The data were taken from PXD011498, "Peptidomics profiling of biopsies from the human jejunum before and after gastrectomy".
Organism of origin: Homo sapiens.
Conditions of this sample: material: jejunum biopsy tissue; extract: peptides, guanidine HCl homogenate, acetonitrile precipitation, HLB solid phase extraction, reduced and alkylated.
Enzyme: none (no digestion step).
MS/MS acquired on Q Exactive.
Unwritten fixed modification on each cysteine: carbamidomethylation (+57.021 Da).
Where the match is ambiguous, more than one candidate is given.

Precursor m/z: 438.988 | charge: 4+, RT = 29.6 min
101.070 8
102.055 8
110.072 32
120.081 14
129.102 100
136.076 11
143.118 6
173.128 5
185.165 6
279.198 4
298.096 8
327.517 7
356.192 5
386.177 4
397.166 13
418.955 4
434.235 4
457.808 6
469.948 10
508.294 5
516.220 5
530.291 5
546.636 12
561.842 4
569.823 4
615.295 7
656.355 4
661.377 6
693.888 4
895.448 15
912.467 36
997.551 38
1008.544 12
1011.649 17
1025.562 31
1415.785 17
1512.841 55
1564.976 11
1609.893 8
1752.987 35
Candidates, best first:
  KGPLQHHNLLVCHVT (confidence 90%)
Calculated mass: 1751.9253 Da
Intensity explained: 31%
Bond coverage: 6 of 14
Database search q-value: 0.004
Source protein: HLA class II histocompatibility antigen, DP beta 1 chain (HLA-DPB1, P04440)
Residues: 133-147
Protein's organism: Homo sapiens
Neutral mass: 1751.923 Da
Stretches of unproven order: K1-H6, H7-N8, H13-T15
Assigned peaks:
101.070 8 imm Q
102.055 8 y1-H2O
110.072 32 imm H
120.081 14 unassigned
129.102 100 unassigned
136.076 11 unassigned
143.118 6 unassigned
173.128 5 unassigned
185.165 6 unassigned
279.198 4 unassigned
298.096 8 unassigned
327.517 7 unassigned
356.192 5 y3
386.177 4 unassigned
397.166 13 internal VCH
418.955 4 unassigned
434.235 4 unassigned
457.808 6 unassigned
469.948 10 unassigned
508.294 5 unassigned
516.220 5 y4
530.291 5 unassigned
546.636 12 unassigned
561.842 4 unassigned
569.823 4 b10^2+
615.295 7 y5
656.355 4 unassigned
661.377 6 b6
693.888 4 unassigned
895.448 15 b8-NH3
912.467 36 b8
997.551 38 unassigned
1008.544 12 b9-NH3
1011.649 17 unassigned
1025.562 31 b9
1415.785 17 unassigned
1512.841 55 unassigned
1564.976 11 unassigned
1609.893 8 unassigned
1752.987 35 unassigned